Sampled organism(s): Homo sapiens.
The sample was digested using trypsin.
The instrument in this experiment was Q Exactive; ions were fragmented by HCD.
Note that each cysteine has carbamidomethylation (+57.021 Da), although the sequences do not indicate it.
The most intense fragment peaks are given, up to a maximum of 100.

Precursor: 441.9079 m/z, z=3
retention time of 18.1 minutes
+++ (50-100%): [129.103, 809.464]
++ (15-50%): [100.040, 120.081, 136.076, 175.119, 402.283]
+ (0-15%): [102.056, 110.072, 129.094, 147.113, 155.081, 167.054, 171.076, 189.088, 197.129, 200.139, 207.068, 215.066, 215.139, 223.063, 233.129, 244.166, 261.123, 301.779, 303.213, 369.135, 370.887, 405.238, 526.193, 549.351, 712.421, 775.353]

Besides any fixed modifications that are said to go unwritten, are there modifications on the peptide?
Yes, record acetylation on the N-terminus.

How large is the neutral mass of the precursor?
1322.702 Da = 3 × (m/z − 1.00728).

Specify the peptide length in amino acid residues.
11 amino acid residues.

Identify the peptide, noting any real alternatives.
[+42.0106]-GDTAKPYFVKR
Posterior probability: 99%

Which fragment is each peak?
100.04,b1
120.08,imm. F
136.08,imm. Y
175.12,y1
200.14,internal AK
215.07,b2
233.13,internal PY-CO
261.12,internal PY
303.21,y2
369.14,b4-H2O
402.28,y3
405.24,y6 2+
549.35,y4
712.42,y5
775.35,b7
809.46,y6

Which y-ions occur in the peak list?
y1, y2, y3, y4, y5 and y6.